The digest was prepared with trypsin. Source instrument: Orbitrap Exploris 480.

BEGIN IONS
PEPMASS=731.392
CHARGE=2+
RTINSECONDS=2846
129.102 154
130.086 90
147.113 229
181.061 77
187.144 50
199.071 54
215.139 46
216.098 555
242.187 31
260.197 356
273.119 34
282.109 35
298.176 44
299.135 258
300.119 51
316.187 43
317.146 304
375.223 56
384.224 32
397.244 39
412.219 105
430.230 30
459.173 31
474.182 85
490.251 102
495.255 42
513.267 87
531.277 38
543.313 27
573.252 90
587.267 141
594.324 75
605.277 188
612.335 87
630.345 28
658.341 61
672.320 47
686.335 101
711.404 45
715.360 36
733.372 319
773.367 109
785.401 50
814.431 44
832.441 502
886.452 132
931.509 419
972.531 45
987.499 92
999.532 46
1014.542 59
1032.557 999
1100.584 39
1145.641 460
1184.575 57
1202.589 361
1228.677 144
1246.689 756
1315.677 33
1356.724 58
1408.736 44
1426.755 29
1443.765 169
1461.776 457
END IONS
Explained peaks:
y1-18 129.10
y1-17 130.09
y1 147.11
TL-28 internal 187.14
b2-17 199.07
TL internal 215.14
b2 216.10
y2-18 242.19
y2 260.20
TLT-18 internal 298.18
b3-18 299.14
b3-17 300.12
TLT internal 316.19
b3 317.15
y3 375.22
b4-18 412.22
b4 430.23
DDDI internal 459.17
KDDD internal 474.18
y4 490.25
b5-18 513.27
b5 531.28
y5-18 587.27
y5 605.28
b6-18 612.34
b6 630.35
b12^2+ 658.34
b7-18 711.40
y6-18 715.36
y6 733.37
y7-18 814.43
y7 832.44
y8 931.51
b9 972.53
y9-18 1014.54
y9 1032.56
y10 1145.64
b11-18 1184.58
b11 1202.59
y11-18 1228.68
y11 1246.69
b12 1315.68
y12-18 1356.72
precursor 1461.78
Plausible peptides:
1. SQTLTVVKDDDIK | 99%
Chemical formula: C62H108N16O24
Calculated mass: 1460.7722 Da
Bonds covered: 11 of 12
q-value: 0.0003
Residues whose order the peaks leave open: S1-Q2